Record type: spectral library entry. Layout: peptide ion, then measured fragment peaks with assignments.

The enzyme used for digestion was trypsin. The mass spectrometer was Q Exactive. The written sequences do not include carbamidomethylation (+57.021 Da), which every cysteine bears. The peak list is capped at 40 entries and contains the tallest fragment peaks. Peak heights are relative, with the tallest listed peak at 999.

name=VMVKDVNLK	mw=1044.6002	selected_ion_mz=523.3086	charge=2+
M/Z  rel. int.  Ion
203.121  999  a2+
86.097  792  imm L/I
129.102  763  y1-H2O+
155.118  701
815.499  619  y7+
231.116  548  b2+
200.049  454
84.081  416  imm K-NH3
716.431  409  y6+
588.335  353  y5+
172.054  348
946.539  343  y8+
175.119  334
147.113  316  y1+
1045.610  291  parent+
143.118  219
1042.602  195
473.309  187  y4+
130.085  186  y1-NH3+
485.282  183
847.441  167
776.405  162
104.053  153  imm M
716.429  135
101.017  135
271.085  124
84.045  122
228.170  121  int(VK)
173.118  119
329.144  118  int(DVN)
260.197  118  y2+
246.155  116
187.145  116
374.240  113  y3+
183.113  112
570.325  112  y5-H2O+
158.096  109
219.146  107
689.371  106
214.108  105
//
How sure: very strong

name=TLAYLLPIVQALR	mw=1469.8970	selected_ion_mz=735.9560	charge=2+
M/Z  rel. int.  Ion
796.503  999  y7+
909.589  370  y8+
215.137  261  b2+
265.166  244
187.144  240  a2+
1022.672  234  y9+
286.176  176  b3+
245.154  155
1256.770  143  y11+
175.118  114  y1+
136.076  113  imm Y
348.191  110  int(LAY)
1185.740  92  y10+
431.229  89  b4-H2O+
121.101  89
261.143  88
181.105  81
177.110  78
115.076  75
235.108  74  int(AY)
277.144  72
207.118  70
213.164  68
217.124  66
255.163  66
297.185  64
257.197  64
221.154  63
310.213  63  int(PIV)
243.279  62
130.159  60
273.186  59
277.151  55
544.315  55  b5-H2O+
449.239  55  b4+
251.175  54
421.244  54  a4+
249.113  54
193.111  54
581.366  53
//
How sure: very strong

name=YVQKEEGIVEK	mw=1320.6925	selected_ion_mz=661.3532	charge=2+
M/Z  rel. int.  Ion
803.360  999
732.327  813
902.433  542
235.144  524  a2+
175.119  478
316.129  430
136.075  403  imm Y
288.134  400
298.119  383
129.102  339  y1-H2O+
130.079  300
157.061  283
574.257  262
1255.528  261
258.146  216  y2-H2O+
397.187  191
931.511  186  y8+
147.113  183  y1+
546.338  175
521.775  163  y9-NH3++
101.071  158  imm Q
1488.684  139
263.139  130  b2+
521.282  129  y9-H2O++
240.134  124
276.155  124  y2+
102.055  120  imm E
270.123  116
714.314  115
1559.722  115
803.364  106
375.223  106  y3+
674.372  106  y6+
675.304  105
592.269  101
656.361  83  y6-H2O+
159.085  83
1079.586  80
829.389  79
369.194  77
//
How sure: very strong

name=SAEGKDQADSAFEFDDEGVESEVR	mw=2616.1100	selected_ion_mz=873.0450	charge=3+
M/Z  rel. int.  Ion
1049.485  999
1162.571  783
775.395  559  y7+
1281.560  520  y11+
1134.490  500  y10+
849.369  456  y15-H2O++
1257.653  424
1073.531  416
322.152  380
948.438  377
1420.718  353
619.305  343  y5+
904.438  301  y8+
1019.464  297  y9+
856.454  283
485.216  266
1186.615  265
734.344  263
830.475  259
1060.454  240  b11+
556.253  237
986.500  220
1275.656  212
1410.599  210  y12+
490.262  186  y4+
454.193  168
1116.590  150
567.277  149
902.385  142  b9+
1446.720  128
274.187  123  y2+
718.376  117  y6+
458.308  108
539.282  107
606.284  102
716.323  101  b7+
946.456  100
1336.572  98  b13+
277.119  97
1303.703  94
//
How sure: very strong